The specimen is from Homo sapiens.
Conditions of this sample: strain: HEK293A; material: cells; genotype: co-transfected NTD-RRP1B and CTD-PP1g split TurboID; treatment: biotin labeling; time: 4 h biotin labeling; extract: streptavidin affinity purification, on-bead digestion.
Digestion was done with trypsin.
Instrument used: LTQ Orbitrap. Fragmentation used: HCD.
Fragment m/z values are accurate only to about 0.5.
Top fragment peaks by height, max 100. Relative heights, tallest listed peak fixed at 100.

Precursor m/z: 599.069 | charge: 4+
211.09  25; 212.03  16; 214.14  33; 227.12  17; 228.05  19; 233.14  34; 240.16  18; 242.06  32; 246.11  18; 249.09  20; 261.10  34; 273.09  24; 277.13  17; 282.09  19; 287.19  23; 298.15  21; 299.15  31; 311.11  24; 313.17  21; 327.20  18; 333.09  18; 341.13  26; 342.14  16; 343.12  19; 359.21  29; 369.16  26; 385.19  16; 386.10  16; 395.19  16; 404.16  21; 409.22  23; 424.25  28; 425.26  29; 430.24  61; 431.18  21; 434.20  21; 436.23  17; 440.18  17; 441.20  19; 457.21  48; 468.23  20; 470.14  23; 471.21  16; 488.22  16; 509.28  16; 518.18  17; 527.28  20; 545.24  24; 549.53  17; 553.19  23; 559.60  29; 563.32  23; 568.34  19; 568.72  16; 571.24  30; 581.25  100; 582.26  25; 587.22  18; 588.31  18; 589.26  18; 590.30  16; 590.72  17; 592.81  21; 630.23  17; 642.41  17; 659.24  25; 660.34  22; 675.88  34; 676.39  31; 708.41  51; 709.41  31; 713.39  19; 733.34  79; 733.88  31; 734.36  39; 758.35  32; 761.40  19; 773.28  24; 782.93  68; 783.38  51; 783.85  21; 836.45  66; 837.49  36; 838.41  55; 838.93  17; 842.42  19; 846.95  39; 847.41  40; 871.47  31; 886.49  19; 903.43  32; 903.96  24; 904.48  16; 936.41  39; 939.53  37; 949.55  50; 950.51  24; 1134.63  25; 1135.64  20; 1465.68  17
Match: MSNALAIQVDSEGKIKYDAIAR
Estimated confidence: 0.99
Close rivals: none
Modified residues: none
Chemical formula: C103H173N29O34S
Calculated mass: 2392.2420 Da
Explained intensity: 31%
Protein match: SNW domain-containing protein 1 (SNW1, Q13573)
Protein's organism: Homo sapiens
Precursor neutral mass: 2392.247 Da
Annotated peaks:
246.11  y2
359.21  y3
430.24  y4
545.24  y5
708.41  y6
836.45  y7
949.55  y8
1134.63  y10
675.88  y12 2+
1465.68  y13
733.34  y13 2+
782.93  y14 2+
847.41  y15 2+
903.43  y16 2+
333.09  b3
404.16  b4
588.31  b6
630.23  b12 2+
228.05  y2-H2O
341.13  y3-H2O
527.28  y5-H2O
386.10  b4-H2O
431.18  y4 M+1
837.49  y7 M+1
950.51  y8 M+1
1135.64  y10 M+1